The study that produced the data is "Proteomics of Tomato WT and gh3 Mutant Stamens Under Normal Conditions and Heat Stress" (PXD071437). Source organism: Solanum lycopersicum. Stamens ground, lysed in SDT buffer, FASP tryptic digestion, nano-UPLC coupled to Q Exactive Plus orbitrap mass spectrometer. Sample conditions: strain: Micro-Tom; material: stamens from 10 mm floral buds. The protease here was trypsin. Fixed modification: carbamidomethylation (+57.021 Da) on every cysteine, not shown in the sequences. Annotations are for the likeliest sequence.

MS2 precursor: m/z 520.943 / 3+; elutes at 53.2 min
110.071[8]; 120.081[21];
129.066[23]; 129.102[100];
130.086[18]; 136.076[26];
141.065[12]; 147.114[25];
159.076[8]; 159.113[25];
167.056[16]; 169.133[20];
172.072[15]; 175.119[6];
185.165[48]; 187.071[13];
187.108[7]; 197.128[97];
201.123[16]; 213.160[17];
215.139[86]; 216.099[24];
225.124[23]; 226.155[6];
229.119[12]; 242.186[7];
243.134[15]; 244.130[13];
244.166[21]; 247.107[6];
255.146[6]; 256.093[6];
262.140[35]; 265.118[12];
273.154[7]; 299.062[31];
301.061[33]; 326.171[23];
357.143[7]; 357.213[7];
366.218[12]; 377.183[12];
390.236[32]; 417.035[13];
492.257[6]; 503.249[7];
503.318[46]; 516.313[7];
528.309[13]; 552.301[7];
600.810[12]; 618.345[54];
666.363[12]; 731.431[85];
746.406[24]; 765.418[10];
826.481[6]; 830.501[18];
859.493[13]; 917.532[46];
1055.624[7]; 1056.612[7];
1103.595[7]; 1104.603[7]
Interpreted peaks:
147.11	y1+
262.14	y2+
390.24	y3+
503.32	y4+
618.35	y5+
731.43	y6+
366.22	y6++
830.50	y7+
917.53	y8+
1103.60	y10+
552.30	y10++
243.13	b2+
129.10	y1-H2O+
130.09	y1-NH3+
244.13	y2-H2O+
187.11	y3-NH3++
357.21	y6-H2O++
600.81	y11-NH3++
225.12	b2-H2O+
326.17	b3-H2O+
215.14	a2+
159.08	internal GE-CO
172.07	internal NG
185.17	internal VL-CO
187.07	internal GE
201.12	internal LD-CO
213.16	internal VL
216.10	internal TN
229.12	internal LD
242.19	internal IK
1104.60	y10+ M+1
Hits:
1. ELTNGESVLDIKDK (confidence 99%)
Share of listed intensity explained: 61%
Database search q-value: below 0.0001
Protein match: Malic enzyme (LOC101249193, A0A3Q7IK00)
Residues: 7-20
Precursor neutral mass: 1559.807 Da
Order not fixed by the main ion series: E1-L2, T3-N4, G5-E6